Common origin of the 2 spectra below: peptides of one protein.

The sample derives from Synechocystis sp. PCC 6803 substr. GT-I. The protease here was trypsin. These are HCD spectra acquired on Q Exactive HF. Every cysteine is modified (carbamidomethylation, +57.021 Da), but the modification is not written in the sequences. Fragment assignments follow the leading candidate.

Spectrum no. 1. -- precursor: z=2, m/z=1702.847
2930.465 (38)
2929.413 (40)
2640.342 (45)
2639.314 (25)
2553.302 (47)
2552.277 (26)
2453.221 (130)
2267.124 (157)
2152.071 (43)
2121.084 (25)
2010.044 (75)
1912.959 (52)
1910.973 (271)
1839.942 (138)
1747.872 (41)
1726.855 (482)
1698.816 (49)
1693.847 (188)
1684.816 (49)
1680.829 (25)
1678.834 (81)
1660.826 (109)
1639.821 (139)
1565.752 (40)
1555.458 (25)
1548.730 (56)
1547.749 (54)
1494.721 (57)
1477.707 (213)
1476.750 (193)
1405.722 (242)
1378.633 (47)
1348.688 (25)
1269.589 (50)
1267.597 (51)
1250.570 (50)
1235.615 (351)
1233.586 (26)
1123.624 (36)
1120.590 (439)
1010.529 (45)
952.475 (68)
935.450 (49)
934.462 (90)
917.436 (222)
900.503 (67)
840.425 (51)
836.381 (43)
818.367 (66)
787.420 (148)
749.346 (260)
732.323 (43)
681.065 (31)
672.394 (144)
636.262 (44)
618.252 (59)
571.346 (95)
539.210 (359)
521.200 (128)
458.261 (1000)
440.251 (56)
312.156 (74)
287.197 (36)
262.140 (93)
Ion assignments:
262.140	y2 +DK
458.261	y4 +PV
571.346	y5 +I
672.394	y6 +T
787.420	y7 +D
900.503	y8 +I
1120.590	y10 +GY
1235.615	y11 +N[Deamidated]
1348.688	y12 +L
1405.722	y13 +G
1476.750	y14 +A
1639.821	y15 +Y
1726.855	y16 +S
1839.942	y17 +I
1910.973	y18 +A
2010.044	y19 +V
2453.221	y22 +WEQ
2552.277	y23 +V
2639.314	y24 +S
952.475	b9
1267.597	b11 +WE
1494.721	b13 +QV
1565.752	b14 +A
1678.834	b15 +I
440.251	y4-H2O
2121.084	y20-NH3
539.210	b5-NH3
636.262	b6-NH3
749.346	b7-NH3
836.381	b8-NH3
934.462	b9-H2O
935.450	b9-NH3
1250.570	b11-NH3
1378.633	b12-NH3
1477.707	b13-NH3
1547.749	b14-H2O
1548.730	b14-NH3
1660.826	b15-H2O
1747.872	b16-H2O
2152.071	b20-H2O
2929.413	b27-H2O
1693.847	precursor-H2O(2+)
312.156	int(PVD)
2553.302	y23+i
Best hit: QPENSPLSVWEQVAISYAGLN[Deamidated]GYIDTIPVDK
Confidence: secure

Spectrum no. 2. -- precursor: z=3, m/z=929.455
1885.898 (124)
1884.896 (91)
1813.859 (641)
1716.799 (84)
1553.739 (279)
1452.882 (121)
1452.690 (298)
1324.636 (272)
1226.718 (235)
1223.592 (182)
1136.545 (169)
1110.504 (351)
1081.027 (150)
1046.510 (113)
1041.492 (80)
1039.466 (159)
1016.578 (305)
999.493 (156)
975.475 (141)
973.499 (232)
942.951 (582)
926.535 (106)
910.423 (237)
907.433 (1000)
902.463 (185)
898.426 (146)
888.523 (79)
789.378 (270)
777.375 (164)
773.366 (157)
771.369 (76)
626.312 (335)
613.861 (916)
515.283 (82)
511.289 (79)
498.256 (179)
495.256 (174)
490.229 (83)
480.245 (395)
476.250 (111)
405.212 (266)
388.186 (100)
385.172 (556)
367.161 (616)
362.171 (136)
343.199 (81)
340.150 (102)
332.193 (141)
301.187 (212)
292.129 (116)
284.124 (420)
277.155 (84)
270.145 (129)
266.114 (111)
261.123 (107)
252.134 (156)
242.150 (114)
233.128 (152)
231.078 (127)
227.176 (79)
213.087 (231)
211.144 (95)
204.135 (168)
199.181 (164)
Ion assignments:
204.135	y2 +GK
332.193	y3 +Q
495.256	y4 +Y
773.366	y6 +FM
910.423	y7 +H
1039.466	y8 +E
1110.504	y9 +A
1223.592	y10 +L
1324.636	y11 +T
1452.690	y13 +GA
1553.739	y14 +T
777.375	y14(2+)
1716.799	y15 +Y
1813.859	y16 +P
907.433	y16(2+)
1884.896	y17 +A
942.951	y17(2+)
999.493	y18(2+) +L
213.087	b2 +DP
284.124	b3 +A
385.172	b4 +T
498.256	b5 +L
626.312	b6 +Q
789.378	b7 +Y
902.463	b8 +L
973.499	b9 +A
1081.027	b20(2+)
898.426	y16-H2O(2+)
1136.545	y20-NH3(2+)
266.114	b3-H2O
367.161	b4-H2O
480.245	b5-H2O
771.369	b7-H2O
233.128	int(PY-CO)
242.150	int(LQ)
252.134	int(PAT-H2O)
261.123	int(PY)
270.145	int(PAT)
277.155	int(YL)
292.129	int(QY)
343.199	int(TLQ)
362.171	int(PYT)
405.212	int(LQY)
476.250	int(QYLA)
490.229	int(PYTGA)
511.289	int(PATLQ)
1885.898	y17+i
Best hit: DPATLQYLAPYTGATLAEHFMYQGK
Confidence: secure

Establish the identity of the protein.
ATP synthase subunit alpha (atpA, P27179).

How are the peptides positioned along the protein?
DPATLQYLAPYTGATLAEHFMYQGK (231-255), QPENSPLSVWEQVAISYAGLNGYIDTIPVDK (423-453).

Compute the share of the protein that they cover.
That is 56 of 503 residues, so 11%.